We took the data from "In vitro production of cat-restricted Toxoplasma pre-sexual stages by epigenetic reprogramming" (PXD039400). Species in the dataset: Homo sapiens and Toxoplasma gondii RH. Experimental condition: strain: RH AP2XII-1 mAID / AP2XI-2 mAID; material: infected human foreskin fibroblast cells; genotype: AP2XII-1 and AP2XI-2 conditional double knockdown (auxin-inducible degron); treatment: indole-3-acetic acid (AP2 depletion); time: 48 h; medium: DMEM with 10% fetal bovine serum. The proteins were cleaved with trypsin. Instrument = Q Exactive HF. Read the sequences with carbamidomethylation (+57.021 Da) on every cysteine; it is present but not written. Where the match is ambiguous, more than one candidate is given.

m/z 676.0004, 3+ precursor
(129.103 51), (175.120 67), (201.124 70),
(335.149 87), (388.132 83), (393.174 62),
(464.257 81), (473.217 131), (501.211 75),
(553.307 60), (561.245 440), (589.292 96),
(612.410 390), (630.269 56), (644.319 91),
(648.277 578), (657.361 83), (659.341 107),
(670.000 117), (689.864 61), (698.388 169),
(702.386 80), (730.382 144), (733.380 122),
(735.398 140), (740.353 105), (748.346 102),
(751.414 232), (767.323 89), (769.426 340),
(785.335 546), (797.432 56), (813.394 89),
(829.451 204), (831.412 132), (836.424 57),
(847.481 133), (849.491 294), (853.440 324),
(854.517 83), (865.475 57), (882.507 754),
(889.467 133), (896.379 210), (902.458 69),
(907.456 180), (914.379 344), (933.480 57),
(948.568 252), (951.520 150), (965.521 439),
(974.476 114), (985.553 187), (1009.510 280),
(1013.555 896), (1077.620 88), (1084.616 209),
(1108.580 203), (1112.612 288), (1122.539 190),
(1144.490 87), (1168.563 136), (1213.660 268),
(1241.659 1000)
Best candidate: LVDRVDALMVEHSPECR, 99%
Chemical formula: C84H140N26O28S2
Calculated monoisotopic mass: 2024.9772 Da
Error: +1.1 ppm
Share of listed intensity explained: 57%
Protein: fructose-bisphosphatase (BN1205_004290, A0A0F7VES8)
Protein positions: 353-369
Precursor neutral mass: 2024.979 Da
Assignments: 175.120 (y1), 335.149 (y2), 393.174 (y6^2+), 561.245 (y4), 630.269 (y5-H2O), 648.277 (y5), 670.000 (precursor-H2O^3+), 689.864 (b12^2+), 698.388 (b6), 733.380 (b13^2+), 751.414 (b7-H2O), 767.323 (y6-H2O), 769.426 (b7), 785.335 (y6), 854.517 (a8), 865.475 (b8-NH3), 882.507 (b8), 896.379 (y7-H2O), 914.379 (y7), 985.553 (a9), 1013.555 (b9), 1084.616 (a10), 1112.612 (b10), 1144.490 (y9), 1213.660 (a11), 1241.659 (b11)